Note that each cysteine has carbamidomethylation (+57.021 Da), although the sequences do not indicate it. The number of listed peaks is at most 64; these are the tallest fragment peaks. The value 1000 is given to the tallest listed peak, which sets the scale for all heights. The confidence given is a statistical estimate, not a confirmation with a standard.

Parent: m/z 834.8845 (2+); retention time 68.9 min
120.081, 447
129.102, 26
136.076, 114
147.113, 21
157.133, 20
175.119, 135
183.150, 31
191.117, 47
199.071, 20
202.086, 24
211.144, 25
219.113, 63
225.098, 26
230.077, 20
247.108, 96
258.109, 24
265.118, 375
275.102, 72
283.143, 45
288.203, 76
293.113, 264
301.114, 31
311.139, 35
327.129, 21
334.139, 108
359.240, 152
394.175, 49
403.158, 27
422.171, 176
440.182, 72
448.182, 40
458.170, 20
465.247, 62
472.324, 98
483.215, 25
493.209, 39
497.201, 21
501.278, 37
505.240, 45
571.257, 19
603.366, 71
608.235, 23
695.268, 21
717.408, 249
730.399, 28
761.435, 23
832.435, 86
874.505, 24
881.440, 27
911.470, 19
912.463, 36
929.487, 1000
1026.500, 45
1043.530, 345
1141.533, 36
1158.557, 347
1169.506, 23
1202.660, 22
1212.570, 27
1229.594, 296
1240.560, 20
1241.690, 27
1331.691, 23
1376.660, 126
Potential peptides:
- EYFADNPDNMLAIR | 0.99
Elemental formula: C73H109N19O24S | Calculated monoisotopic mass: 1667.7614 Da | Backbone bonds with an ion: 12 of 13
Labelled peaks:
- Imm-F, 120.081
- Imm-Y, 136.076
- y1+, 175.119
- int(FA-CO), 191.117
- int(FA), 219.113
- int(DN), 230.077
- a2+, 265.118
- b2-H2O+, 275.102
- int(YF-CO), 283.143
- y2+, 288.203
- b2+, 293.113
- int(ADN), 301.114
- int(YF), 311.139
- int(DNP), 327.129
- int(FAD), 334.139
- y3+, 359.240
- b3-H2O+, 422.171
- b3+, 440.182
- int(FADN), 448.182
- int(PDNM), 458.170
- y8++, 465.247
- y4+, 472.324
- b4-H2O+, 493.209
- int(YFAD), 497.201
- int(PDNML), 571.257
- y5+, 603.366
- b5-H2O+, 608.235
- y6+, 717.408
- y7+, 832.435
- y8-H2O+, 911.470
- y8-NH3+, 912.463
- y8+, 929.487
- y9-NH3+, 1026.500
- y9+, 1043.530
- y10-NH3+, 1141.533
- y10+, 1158.557
- y11-NH3+, 1212.570
- y11+, 1229.594
- y12+, 1376.660

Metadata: In terms of species, the sample is from Segatella baroniae B14. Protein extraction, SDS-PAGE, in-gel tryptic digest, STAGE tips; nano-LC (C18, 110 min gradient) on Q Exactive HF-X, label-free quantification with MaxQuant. Sample conditions: strain: B14; material: cells; medium: M2-B. Digestion was done with trypsin. The spectra were recorded with HCD fragmentation.